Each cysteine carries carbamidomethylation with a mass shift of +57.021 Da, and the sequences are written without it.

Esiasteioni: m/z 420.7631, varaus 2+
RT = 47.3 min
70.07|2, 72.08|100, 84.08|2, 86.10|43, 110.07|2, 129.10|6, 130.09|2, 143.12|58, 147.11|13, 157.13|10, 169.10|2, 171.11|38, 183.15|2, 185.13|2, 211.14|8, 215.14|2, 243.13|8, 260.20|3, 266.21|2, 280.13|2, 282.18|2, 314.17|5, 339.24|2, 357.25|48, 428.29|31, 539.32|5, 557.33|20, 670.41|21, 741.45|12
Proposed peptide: VAIEAPLK (prob. 99%)
Theoretical neutral mass: 839.5117 Da; Precursor error: -0.0 ppm; Precursor neutral mass: 839.512 Da
Fragment ions:
70.07|2 <immonium P>, 72.08|100 <immonium V>, 84.08|2 <immonium K-NH3>, 86.10|43 <immonium L/I>, 110.07|2 <?>, 129.10|6 <y1-H2O>, 130.09|2 <y1-NH3>, 143.12|58 <a2>, 147.11|13 <y1>, 157.13|10 <int(AI-CO)>, 169.10|2 <int(AP)>, 171.11|38 <b2>, 183.15|2 <int(PL-CO)>, 185.13|2 <int(AI)>, 211.14|8 <int(PL)>, 215.14|2 <int(IE-CO)>, 243.13|8 <int(IE)>, 260.20|3 <y2>, 266.21|2 <?>, 280.13|2 <?>, 282.18|2 <int(APL)>, 314.17|5 <int(AIE)>, 339.24|2 <y3-H2O>, 357.25|48 <y3>, 428.29|31 <y4>, 539.32|5 <y5-H2O>, 557.33|20 <y5>, 670.41|21 <y6>, 741.45|12 <y7>

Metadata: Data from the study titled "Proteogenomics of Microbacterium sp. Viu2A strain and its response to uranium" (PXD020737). The specimen is from Microbacterium sp. Recorded for this sample: strain: Viu2A. Proteolytic enzyme: trypsin. Spectrometer: Q Exactive HF.